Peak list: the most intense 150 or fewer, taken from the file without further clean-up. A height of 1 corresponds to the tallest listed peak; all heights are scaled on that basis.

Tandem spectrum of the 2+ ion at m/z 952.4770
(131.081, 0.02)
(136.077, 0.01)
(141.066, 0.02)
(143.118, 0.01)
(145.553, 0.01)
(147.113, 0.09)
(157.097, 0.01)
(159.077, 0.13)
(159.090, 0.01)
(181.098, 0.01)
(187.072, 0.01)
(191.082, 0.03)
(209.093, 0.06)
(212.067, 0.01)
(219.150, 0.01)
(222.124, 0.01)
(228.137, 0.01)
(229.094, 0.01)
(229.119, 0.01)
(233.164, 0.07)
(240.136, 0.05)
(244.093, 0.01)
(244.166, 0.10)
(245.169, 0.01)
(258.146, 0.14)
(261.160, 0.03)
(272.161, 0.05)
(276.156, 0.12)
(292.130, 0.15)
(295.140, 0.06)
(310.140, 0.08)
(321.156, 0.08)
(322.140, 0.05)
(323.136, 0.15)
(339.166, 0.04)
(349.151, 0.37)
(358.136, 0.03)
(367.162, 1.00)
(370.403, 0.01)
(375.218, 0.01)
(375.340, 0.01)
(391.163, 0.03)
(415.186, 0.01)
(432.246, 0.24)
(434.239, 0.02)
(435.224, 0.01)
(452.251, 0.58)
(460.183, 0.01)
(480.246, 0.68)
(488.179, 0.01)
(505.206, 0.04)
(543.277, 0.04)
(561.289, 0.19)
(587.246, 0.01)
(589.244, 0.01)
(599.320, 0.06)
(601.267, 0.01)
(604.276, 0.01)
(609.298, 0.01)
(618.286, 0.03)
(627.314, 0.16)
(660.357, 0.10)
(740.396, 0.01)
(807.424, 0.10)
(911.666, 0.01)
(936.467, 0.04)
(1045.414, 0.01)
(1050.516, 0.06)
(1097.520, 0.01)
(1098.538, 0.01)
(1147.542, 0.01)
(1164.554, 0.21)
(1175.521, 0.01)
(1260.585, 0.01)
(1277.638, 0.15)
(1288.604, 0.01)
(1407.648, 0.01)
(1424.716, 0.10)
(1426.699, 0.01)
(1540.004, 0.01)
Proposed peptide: (-17.03)-QPTGLFINNEFVEGVEK
Posterior probability: 99%
PTMs: cyclisation to pyroglutamate on the N-terminus | Molecular formula: C87H130N20O28 | Precursor error: +1.6 ppm | Matched intensity: 87% | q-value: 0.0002 | From protein: Aldehyde dehydrogenase (SMACR_08869, A0A8S8ZEQ2) | Location: 19-35 | Protein's organism: Sordaria macrospora | Stretches of unproven order: Q1-P2, G14-V15
Ions assigned: internal TG-28 at 131.08, internal TG-18 at 141.07, y1 at 147.11, internal GV at 157.10, internal TG at 159.08, a2 at 181.10, internal EG at 187.07, b2-18 at 191.08, b2 at 209.09, internal IN at 228.14, internal NN at 229.09, internal VE at 229.12, internal LF-28 at 233.16, internal NE at 244.09, y2-18 at 258.15, internal LF at 261.16, internal TGL at 272.16, y2 at 276.16, b3-18 at 292.13, b3 at 310.14, a4 at 339.17, b4-18 at 349.15, internal NNE at 358.14, b4 at 367.16, internal NEF at 391.16, y4 at 432.25, a5 at 452.25, b5 at 480.25, internal NNEF at 505.21, y5-18 at 543.28, y5 at 561.29, a6 at 599.32, b6-18 at 609.30, b6 at 627.31, y6 at 660.36, b7 at 740.40, y7 at 807.42, y8 at 936.47, y9 at 1050.52, b10 at 1097.52, y10 at 1164.55, y11 at 1277.64, y12 at 1424.72

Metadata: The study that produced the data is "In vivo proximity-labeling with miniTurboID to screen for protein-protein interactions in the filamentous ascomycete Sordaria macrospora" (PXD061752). This sample is of Sordaria macrospora origin. Experimental condition: material: mycelium, biotin affinity-enriched proteins; medium: Biomalt maize medium. Peptides were generated by digestion with trypsin. Mass spectrometer used: Q Exactive HF. Processing: isotope clusters collapsed and converted to charge 1; other peaks left as measured.